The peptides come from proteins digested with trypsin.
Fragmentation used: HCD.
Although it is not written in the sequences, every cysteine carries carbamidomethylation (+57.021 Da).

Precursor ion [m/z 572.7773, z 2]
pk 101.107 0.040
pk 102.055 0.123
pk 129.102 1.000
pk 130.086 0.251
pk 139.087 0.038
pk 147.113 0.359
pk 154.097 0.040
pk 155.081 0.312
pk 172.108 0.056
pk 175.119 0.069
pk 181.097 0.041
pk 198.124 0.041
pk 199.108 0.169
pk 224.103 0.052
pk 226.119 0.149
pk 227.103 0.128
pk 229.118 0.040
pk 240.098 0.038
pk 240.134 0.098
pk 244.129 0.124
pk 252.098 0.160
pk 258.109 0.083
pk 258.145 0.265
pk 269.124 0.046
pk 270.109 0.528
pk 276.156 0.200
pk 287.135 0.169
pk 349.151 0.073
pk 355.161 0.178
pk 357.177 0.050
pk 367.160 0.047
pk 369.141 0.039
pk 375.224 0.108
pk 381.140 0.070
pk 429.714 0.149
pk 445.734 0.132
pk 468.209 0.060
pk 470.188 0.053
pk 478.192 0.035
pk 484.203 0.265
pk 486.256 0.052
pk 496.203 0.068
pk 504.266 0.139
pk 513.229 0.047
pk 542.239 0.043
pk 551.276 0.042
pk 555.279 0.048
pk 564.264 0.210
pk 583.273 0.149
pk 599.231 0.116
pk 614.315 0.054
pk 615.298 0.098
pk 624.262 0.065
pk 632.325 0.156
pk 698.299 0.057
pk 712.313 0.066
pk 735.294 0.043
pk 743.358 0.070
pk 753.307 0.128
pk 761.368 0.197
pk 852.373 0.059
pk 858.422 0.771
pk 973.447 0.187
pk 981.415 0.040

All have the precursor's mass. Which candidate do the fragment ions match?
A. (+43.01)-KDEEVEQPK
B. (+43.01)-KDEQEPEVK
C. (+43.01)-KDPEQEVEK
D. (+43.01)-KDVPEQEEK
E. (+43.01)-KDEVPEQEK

(C)

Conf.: very high
What each peak is: imm(K) (101.107) | imm(E) (102.055) | y1-18 (129.102) | y1-17 (130.086) | y1 (147.113) | b1 (172.108) | PE-28 internal (199.108) | PE internal (227.103) | EV internal (229.118) | EQ-18 internal (240.098) | EQ internal (258.109) | y2-18 (258.145) | b2-18 (269.124) | b2-17 (270.109) | y2 (276.156) | b2 (287.135) | PEQ internal (355.161) | QEV internal (357.177) | b3-17 (367.160) | y3 (375.224) | y7^2+ (429.714) | DPEQ internal (470.188) | PEQE internal (484.203) | y4-18 (486.256) | b4-17 (496.203) | y4 (504.266) | b4 (513.229) | prec-17^2+ (564.264) | PEQEV internal (583.273) | y5-18 (614.315) | y5-17 (615.298) | b5-17 (624.262) | y5 (632.325) | PEQEVE internal (712.313) | y6-18 (743.358) | b6-17 (753.307) | y6 (761.368) | b7-17 (852.373) | y7 (858.422) | y8 (973.447) | b8-17 (981.415)